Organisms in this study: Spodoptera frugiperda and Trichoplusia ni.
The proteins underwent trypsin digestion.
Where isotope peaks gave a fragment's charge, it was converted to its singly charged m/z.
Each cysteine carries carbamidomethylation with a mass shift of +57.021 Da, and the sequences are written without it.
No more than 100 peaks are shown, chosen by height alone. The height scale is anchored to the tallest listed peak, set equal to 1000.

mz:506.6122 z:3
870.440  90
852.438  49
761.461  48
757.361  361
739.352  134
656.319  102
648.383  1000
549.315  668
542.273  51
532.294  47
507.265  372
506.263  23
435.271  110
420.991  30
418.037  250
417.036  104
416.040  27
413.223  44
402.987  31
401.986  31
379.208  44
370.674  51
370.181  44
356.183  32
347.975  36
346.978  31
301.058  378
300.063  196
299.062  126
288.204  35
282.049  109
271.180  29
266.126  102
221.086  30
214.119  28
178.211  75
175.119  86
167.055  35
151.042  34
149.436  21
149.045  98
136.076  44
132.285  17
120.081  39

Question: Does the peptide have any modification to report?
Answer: Nope.

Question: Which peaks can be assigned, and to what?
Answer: y1 +R at 175.119, y2 +I at 288.204, y3 +F at 435.271, y4 +N at 549.315, y5 +V at 648.383, y6 +L at 761.461, b3 +GAH at 266.126, b4 +I at 379.208, b5 +Y at 542.273, b6 +N at 656.319, b7 +T at 757.361, b8 +L at 870.440, y2-NH3 at 271.180, y4-NH3 at 532.294, b7-H2O at 739.352, b7-H2O++ at 370.181, b7-NH3++ at 370.674, b8-H2O at 852.438, int VN at 214.119, imm F at 120.081, imm Y at 136.076

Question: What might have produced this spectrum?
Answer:
- GAHIYNTLVNFIR	99%

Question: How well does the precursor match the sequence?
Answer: Since the calculated m/z is 506.6123, the error works out to -0.2 ppm.

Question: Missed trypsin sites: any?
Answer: No missed cleavages.

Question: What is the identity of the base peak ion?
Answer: The peak at m/z 648.383 is y5: the last 5 residues (VNFIR), charge 1+.